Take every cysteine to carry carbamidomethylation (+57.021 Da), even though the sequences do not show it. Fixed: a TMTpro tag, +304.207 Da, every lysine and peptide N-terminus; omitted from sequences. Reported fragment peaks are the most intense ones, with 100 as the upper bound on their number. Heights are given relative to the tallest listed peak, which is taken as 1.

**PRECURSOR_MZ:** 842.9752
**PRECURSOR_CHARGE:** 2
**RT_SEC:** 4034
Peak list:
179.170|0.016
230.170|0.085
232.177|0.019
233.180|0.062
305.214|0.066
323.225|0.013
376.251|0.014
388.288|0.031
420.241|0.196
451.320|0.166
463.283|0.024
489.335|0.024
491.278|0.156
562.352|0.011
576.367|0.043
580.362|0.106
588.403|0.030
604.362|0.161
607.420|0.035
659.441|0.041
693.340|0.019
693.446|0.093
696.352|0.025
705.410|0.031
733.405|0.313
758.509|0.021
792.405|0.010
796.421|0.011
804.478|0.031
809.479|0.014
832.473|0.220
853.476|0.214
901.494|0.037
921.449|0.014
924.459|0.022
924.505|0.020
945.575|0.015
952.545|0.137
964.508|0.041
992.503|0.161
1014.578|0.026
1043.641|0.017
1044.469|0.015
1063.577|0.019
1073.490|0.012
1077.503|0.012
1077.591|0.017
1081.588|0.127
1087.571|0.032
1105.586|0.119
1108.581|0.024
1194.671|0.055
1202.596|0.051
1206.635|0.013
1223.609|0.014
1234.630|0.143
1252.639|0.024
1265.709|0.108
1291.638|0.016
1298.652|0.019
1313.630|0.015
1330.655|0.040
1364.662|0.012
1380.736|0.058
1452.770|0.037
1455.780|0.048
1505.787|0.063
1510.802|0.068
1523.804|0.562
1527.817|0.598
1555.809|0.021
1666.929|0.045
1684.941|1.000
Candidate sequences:
- DAIEVCLEK: very strong, 99%
Modifications: only the fixed ones
Formula: C61[13C]14H127N13[15N]4O23S
Theoretical neutral mass: 1683.9363 Da
Precursor error: -0.2 ppm
Explained intensity: 62%
Bonds covered: 8 of 8
Neutral mass: 1683.936 Da
Order not shown by the fragments: none
Fragment matches:
tag ion 305.214
b1 420.241
y1 451.320
a2 463.283
b2 491.278
y2-18 562.352
a3 576.367
y2 580.362
b3 604.362
y3 693.446
a4 705.410
b4 733.405
a5 804.478
b5 832.473
y4 853.476
y5 952.545
a6 964.508
b6 992.503
y6-18 1063.577
a7 1077.591
y6 1081.588
b7-18 1087.571
b7 1105.586
y7 1194.671
a8 1206.635
b8 1234.630
y8 1265.709
parent 1684.941

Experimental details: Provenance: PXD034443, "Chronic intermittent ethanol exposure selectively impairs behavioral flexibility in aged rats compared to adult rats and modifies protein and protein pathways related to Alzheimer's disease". Sample origin: Rattus norvegicus. Sample conditions: material: hippocampus; time: aged (70 weeks old at start); tmt mix: ethanol gavage and water gavage rats; fraction: 20. The digesting enzyme was trypsin. The measurements were made on Q Exactive HF.